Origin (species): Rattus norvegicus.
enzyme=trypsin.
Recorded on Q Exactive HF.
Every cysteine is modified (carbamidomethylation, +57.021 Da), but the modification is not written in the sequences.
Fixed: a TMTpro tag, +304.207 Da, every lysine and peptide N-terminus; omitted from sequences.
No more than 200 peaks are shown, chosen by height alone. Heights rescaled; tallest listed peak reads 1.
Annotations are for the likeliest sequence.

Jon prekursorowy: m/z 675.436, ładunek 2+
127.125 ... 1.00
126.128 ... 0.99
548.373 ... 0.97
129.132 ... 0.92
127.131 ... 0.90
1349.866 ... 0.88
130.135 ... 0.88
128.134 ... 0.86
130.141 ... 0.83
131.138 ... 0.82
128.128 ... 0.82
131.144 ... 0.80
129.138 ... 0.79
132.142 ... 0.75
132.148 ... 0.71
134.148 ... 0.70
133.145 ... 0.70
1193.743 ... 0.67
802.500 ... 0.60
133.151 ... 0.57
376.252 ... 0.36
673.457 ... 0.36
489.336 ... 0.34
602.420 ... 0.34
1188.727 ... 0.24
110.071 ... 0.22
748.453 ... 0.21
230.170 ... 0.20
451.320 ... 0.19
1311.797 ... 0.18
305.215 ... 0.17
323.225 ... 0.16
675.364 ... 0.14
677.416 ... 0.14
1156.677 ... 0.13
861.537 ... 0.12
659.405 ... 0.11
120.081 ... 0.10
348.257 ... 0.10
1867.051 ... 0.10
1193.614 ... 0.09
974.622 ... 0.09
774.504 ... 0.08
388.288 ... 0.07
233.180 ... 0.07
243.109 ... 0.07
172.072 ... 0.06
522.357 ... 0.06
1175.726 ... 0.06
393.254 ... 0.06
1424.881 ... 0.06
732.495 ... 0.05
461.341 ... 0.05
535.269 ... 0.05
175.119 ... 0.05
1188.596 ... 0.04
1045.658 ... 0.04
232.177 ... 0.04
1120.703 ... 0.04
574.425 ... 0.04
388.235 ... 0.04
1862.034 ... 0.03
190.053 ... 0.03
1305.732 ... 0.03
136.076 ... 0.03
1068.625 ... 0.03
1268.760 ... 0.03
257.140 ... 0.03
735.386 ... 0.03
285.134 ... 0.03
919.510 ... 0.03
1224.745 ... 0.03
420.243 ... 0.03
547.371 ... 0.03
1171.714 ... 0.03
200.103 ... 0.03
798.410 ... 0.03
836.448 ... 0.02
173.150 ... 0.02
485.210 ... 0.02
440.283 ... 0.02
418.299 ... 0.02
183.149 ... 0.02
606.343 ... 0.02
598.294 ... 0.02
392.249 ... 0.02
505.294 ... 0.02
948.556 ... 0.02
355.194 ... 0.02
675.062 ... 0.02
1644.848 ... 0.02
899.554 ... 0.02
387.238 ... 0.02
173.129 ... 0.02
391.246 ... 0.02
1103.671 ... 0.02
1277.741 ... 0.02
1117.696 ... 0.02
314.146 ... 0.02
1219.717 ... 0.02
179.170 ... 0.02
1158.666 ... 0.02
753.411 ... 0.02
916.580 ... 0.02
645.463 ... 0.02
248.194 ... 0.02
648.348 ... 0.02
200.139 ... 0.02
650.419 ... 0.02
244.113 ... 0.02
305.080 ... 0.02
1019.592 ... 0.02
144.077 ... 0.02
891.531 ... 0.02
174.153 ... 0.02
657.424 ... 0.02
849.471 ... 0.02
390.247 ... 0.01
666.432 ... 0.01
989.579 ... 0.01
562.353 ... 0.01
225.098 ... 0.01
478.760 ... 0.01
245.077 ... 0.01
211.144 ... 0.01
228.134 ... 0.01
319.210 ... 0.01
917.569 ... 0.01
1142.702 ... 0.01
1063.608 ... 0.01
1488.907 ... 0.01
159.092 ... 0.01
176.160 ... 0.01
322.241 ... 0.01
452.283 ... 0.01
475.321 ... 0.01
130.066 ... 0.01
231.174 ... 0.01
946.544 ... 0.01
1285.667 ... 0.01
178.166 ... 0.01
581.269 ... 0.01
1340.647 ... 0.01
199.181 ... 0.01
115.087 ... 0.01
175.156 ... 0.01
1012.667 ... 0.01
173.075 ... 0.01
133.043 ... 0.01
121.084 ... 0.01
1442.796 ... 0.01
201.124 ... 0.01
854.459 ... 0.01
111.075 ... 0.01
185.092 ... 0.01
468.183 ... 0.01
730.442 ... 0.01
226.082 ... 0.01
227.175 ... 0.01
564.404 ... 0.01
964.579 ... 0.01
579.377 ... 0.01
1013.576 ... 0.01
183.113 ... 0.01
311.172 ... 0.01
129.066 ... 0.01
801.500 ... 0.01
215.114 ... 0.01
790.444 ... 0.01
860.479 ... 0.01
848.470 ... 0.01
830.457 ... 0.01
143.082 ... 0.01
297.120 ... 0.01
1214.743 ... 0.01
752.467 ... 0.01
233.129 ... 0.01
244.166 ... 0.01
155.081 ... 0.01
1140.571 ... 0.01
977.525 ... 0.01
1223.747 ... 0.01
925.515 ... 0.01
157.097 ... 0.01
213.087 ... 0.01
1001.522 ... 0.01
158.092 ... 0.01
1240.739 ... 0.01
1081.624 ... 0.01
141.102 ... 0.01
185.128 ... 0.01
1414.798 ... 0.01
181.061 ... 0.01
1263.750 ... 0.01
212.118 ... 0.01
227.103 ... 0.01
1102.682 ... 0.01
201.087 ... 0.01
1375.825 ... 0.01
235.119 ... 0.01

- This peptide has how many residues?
  7 amino acid residues.

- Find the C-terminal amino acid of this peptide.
  That is lysine (K).

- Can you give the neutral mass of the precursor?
  The value is 1348.857 Da, the product of (m/z − 1.00728) and 2.

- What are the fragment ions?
  451.320: y1 +K; 548.373: y2 +P; 677.416: y3 +E; 748.453: y4 +A; 861.537: y5 +L; 974.622: y6 +L; 376.252: b1 +A; 489.336: b2 +L; 602.420: b3 +L; 673.457: b4 +A; 802.500: b5 +E; 899.554: b6 +P; 659.405: y3-H2O; 730.442: y4-H2O; 348.257: a1; 461.341: a2; 574.425: a3; 645.463: a4; 774.504: a5; 666.432: p-H2O^2; 1349.866: p; 185.128: int LA; 199.181: int LL-CO; 201.087: int AE; 227.103: int EP; 227.175: int LL; 305.215: intact tag; 126.128: reporter ion; 127.125: reporter ion; 127.131: reporter ion; 128.128: reporter ion; 128.134: reporter ion; 129.132: reporter ion; 129.138: reporter ion; 130.135: reporter ion; 130.141: reporter ion; 131.138: reporter ion; 131.144: reporter ion; 132.142: reporter ion; 132.148: reporter ion; 133.145: reporter ion; 133.151: reporter ion; 134.148: reporter ion

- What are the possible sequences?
  1) ALLAEPK, 99%

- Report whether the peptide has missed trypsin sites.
  Zero.

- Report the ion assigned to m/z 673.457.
  m/z 673.457 = b4; the first 4 residues (ALLA), charge 1+.